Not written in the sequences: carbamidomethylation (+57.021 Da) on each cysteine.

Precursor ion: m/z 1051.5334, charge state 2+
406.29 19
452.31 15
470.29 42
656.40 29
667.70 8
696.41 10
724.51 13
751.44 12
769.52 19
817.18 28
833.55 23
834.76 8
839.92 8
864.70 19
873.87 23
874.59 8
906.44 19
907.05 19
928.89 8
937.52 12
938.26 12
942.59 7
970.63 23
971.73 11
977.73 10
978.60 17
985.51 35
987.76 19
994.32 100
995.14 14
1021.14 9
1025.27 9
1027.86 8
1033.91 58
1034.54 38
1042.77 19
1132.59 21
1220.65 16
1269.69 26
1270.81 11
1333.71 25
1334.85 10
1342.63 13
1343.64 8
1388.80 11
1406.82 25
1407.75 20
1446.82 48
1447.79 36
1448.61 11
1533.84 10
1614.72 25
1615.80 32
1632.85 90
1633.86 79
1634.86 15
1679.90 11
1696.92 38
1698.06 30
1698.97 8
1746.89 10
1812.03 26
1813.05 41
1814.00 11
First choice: DLKLPEHHSYIISYN(deam)GSK (prob. 0.98)
Mods: deamidation on N15
Formula: C95H144N24O30
Calculated mass: 2101.0480 Da
Precursor mass error: +2.0 ppm
Share of listed intensity explained: 66%
Bonds covered: 13 of 17
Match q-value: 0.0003
Source protein: Haloacid dehalogenase-like hydrolase (NWMN_1243, A0A0H3K7X2)
Residues the ladder does not order: K3-L4, P5-E6, S9-Y10, G16-S17
Fragment ions: {"994.32": "y17 2+", "1632.85": "y14", "1633.86": "y14 iso1", "1446.82": "b12", "470.29": "b4", "1696.92": "b14", "1447.79": "b12 iso1", "1615.80": "y14-NH3", "1698.06": "b14 iso1", "656.40": "y6", "817.18": "y14 2+", "1812.03": "b15", "1269.69": "y11", "1406.82": "y12", "1333.71": "b11", "970.63": "b8", "833.55": "b7", "1132.59": "y10", "1407.75": "y12 iso1", "1042.77": "p-H2O 2+", "406.29": "y4", "769.52": "y7", "978.60": "b17 2+", "1220.65": "b10", "452.31": "b4-H2O", "751.44": "y7-H2O", "937.52": "y16 2+", "1388.80": "y12-H2O", "1270.81": "y11 iso1", "971.73": "b8 iso1", "1679.90": "b14-NH3", "1334.85": "b11 iso1", "696.41": "b6", "1533.84": "b13", "942.59": "a8"}

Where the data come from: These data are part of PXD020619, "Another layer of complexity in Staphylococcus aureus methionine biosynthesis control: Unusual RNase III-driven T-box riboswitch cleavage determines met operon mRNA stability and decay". The sample material stems from Staphylococcus aureus subsp. aureus str. Newman. Conditions of this sample: strain: Newman; material: cells; medium: chemically defined medium without methionine; treatment: methionine addition after methionine deprivation; dose: 10 mM methionine; time: 240 min after methionine addition; method: Orbitrap Elite, label-free. Proteins were proteolysed with trypsin. Note that fragmentation was by CID. The fragment scans are low resolution (about ±0.5 m/z).